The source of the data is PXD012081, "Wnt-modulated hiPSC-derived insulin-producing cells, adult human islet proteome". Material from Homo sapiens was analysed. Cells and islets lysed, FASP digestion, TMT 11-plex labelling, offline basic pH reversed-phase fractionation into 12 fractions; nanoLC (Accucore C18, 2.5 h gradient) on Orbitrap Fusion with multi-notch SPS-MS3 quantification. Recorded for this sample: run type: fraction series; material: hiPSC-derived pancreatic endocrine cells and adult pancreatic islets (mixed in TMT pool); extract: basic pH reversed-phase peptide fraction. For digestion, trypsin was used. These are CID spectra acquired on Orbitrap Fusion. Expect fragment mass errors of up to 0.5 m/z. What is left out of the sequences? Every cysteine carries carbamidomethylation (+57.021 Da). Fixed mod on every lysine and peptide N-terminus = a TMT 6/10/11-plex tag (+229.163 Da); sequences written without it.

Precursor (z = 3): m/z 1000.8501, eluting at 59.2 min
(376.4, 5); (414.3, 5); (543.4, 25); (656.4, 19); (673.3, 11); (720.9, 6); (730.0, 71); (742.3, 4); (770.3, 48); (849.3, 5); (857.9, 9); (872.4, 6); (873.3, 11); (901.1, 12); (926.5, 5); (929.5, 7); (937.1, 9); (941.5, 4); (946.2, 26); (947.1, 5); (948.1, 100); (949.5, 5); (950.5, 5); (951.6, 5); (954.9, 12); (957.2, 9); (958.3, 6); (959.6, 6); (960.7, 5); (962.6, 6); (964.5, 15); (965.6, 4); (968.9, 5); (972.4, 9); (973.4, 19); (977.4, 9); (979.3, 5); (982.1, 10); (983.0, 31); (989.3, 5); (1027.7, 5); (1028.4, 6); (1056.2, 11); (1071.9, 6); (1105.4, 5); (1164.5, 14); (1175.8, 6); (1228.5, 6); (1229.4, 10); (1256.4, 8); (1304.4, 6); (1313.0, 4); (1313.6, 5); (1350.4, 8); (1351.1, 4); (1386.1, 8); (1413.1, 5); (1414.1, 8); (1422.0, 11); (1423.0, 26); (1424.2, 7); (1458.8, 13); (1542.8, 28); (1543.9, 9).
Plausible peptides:
* ASGVEGQVVAEGNDGGGGAGRPSLGSEK | near certain
Chemical formula: C118[13C]8H208N36[15N]2O46
Mass error: -1.0 ppm
Protein: Coiled-coil domain-containing protein 80 (CCDC80, Q76M96)
Residues: 283-310
Taxon: Homo sapiens
Measured neutral mass: 2999.528 Da
Order not shown by the fragments: S2-V4, G6-Q7, G12-R21, S23-E27
Matched peaks:
849.3 → y6
946.2 → y7
873.3 → y17++
937.1 → y18++
973.4 → y19++
1071.9 → y21++
1164.5 → y23++
1229.4 → y24++
1350.4 → y27++
957.2 → b8
1056.2 → b9
1256.4 → b11
1027.7 → b21++
1313.0 → b27++
673.3 → b5 or y12++
730.0 → y14++ or b6
964.5 → y19-NH3++ or y19-H2O++
947.1 → y7 13C
958.3 → b8 13C